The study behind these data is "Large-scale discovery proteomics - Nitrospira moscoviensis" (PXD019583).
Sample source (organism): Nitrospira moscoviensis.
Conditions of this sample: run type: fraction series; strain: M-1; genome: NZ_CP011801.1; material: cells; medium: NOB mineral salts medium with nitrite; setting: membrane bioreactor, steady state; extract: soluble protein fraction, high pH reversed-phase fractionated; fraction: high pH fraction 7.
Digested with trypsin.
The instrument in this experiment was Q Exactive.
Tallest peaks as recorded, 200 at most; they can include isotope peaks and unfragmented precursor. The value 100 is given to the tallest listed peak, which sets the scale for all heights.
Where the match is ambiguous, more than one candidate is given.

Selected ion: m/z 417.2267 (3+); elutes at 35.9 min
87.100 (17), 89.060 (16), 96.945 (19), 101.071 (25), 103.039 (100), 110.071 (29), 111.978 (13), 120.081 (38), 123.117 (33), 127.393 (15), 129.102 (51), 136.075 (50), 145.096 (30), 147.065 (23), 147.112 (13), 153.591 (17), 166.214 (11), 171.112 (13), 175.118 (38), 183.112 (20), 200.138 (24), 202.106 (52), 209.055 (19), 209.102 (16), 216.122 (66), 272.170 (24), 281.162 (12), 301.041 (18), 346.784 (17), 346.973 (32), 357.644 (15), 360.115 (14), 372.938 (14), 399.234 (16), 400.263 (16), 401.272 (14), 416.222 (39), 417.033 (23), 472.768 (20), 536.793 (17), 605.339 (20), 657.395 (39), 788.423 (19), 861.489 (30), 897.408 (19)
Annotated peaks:
175.12  y1
272.17  y2
400.26  y3
657.40  y6
861.49  y8
171.11  b2
120.08  F immonium
Candidate sequences:
  LGAM[Oxidation]GFGSLKPR [0.99]
Elemental formula: C55H92N16O15S
Calculated monoisotopic mass: 1248.6649 Da
Explained intensity: 17%
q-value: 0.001
Protein: Sigma-54 dependent transcriptional regulator (NITMOv2_0015, A0A0K2G6I8)
Protein's organism: Nitrospira moscoviensis
Neutral mass: 1248.658 Da